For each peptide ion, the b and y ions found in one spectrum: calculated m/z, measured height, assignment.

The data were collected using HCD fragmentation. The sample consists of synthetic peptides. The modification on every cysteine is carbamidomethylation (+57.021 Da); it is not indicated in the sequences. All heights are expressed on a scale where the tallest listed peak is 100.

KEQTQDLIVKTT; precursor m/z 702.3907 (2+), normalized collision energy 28
120.066 4 y1
221.113 33 y2
258.145 9 b2
349.208 100 y3
365.672 2 b6 2+
386.203 9 b3
422.214 9 b7 2+
448.277 36 y4
478.756 7 b8 2+
487.251 4 b4
528.290 4 b9 2+
561.361 7 y5
592.338 9 b10 2+
615.310 7 b5
642.862 100 b11 2+
674.445 9 y6
730.337 24 b6
789.472 4 y7
843.421 33 b7
956.505 71 b8
1018.578 4 y9
1055.573 93 b9
1146.636 7 y10
1183.668 13 b10
1275.679 4 y11

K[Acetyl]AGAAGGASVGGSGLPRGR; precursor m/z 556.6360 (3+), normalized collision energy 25
242.150 15 b2
243.151 1 y4 2+
299.171 6 b3
370.208 7 b4
428.741 1 y9 2+
441.246 5 b5
521.791 2 y11 2+
557.310 41 y12 2+
585.821 5 y13 2+
614.331 32 y14 2+
649.850 36 y15 2+
685.368 10 y16 2+
713.879 100 y17 2+
749.398 19 y18 2+

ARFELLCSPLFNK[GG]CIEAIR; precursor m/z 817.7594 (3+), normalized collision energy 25
175.119 37 y1
228.146 2 b2
288.203 14 y2
359.240 31 y3
365.716 7 b6 2+
445.731 8 b7 2+
488.283 40 y4
489.247 13 b8 2+
502.271 27 y7 2+
504.257 14 b4
537.774 12 b9 2+
559.293 40 y8 2+
594.316 14 b10 2+
601.367 28 y5
617.341 22 b5
632.827 56 y9 2+
667.850 8 b11 2+
724.871 5 b12 2+
730.425 44 b6
737.895 79 y11 2+
761.397 100 y6
781.411 25 y12 2+
845.940 27 b13 2+
861.427 8 y13 2+
890.455 32 b7
917.969 5 y14 2+
925.956 7 b14 2+
974.511 5 y15 2+
977.487 81 b8
982.498 9 b15 2+
1003.535 32 y7
1047.019 8 b16 2+
1074.540 3 b9
1082.537 8 b17 2+
1112.566 3 y17 2+
1117.578 62 y8
1139.080 9 b18 2+
1187.624 52 b10
1264.647 33 y9
1334.693 25 b11
1377.731 7 y10
1448.735 10 b12
1474.783 12 y11
1561.816 4 y12

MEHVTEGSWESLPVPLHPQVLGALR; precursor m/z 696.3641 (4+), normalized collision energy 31
175.119 3 y1
398.149 7 b3
416.262 2 y4
427.266 5 y8 2+
466.286 5 y13 3+
495.796 16 y9 2+
497.218 7 b4
529.224 3 b9 2+
529.346 2 y5
552.338 1 y10 2+
593.745 3 b10 2+
598.265 4 b5
600.864 100 y11 2+
628.414 2 y6
637.261 2 b11 2+
650.398 5 y12 2+
698.925 57 y13 2+
727.308 4 b6
755.467 4 y14 2+
756.473 3 y7
784.329 4 b7
798.983 6 y15 2+
853.525 40 y8
863.504 1 y16 2+
871.361 12 b8
990.584 6 y9
1057.441 4 b9
1103.668 1 y10
1186.483 2 b10
1200.721 9 y11
1273.515 3 b11

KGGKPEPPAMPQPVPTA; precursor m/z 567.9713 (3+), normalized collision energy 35
186.124 1 b2
191.103 17 y2
288.155 100 y3
347.698 1 b7 2+
371.240 4 b4
396.224 1 b8 2+
431.743 6 b9 2+
468.293 1 b5
497.263 29 b10 2+
545.789 8 b11 2+
597.336 5 b6
609.819 26 b12 2+
658.345 5 b13 2+
694.388 3 b7
707.879 5 b14 2+
862.478 3 b9
993.519 14 b10
1090.571 2 b11
1218.630 3 b12

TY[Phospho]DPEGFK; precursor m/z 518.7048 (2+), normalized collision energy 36
147.113 25 y1
289.153 1 y5 2+
294.181 12 y2
345.085 30 b2
351.203 47 y3
460.112 31 b3
480.245 10 y4
557.164 1 b4
577.298 100 y5
686.207 1 b5
692.325 24 y6
743.228 3 b6
935.355 15 y7

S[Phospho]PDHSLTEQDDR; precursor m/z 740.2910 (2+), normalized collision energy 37
175.119 46 y1
290.146 74 y2
405.173 7 y3
474.179 2 b8 2+
517.144 2 b4
533.231 18 y4
550.752 36 y9 2+
608.265 3 y10 2+
656.792 7 y11 2+
662.274 16 y5
763.322 48 y6
876.406 50 y7
963.438 100 y8
1100.497 34 y9
1215.524 7 y10

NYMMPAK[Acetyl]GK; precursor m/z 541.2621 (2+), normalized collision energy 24
147.113 2 y1
204.134 2 y2
271.668 2 y5 2+
278.114 47 b2
337.189 2 y6 2+
374.240 2 y3
409.154 60 b3
484.241 3 y8 2+
540.195 6 b4
542.330 96 y5
673.370 64 y6
804.411 100 y7

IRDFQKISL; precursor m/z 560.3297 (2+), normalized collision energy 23
132.102 4 y1
219.134 20 y2
332.218 10 y3
385.219 5 b3
394.724 14 b6 2+
451.266 100 b7 2+
460.313 4 y4
494.782 38 b8 2+
503.788 21 y8 2+
660.346 19 b5
735.440 4 y6
788.441 43 b6
901.525 21 b7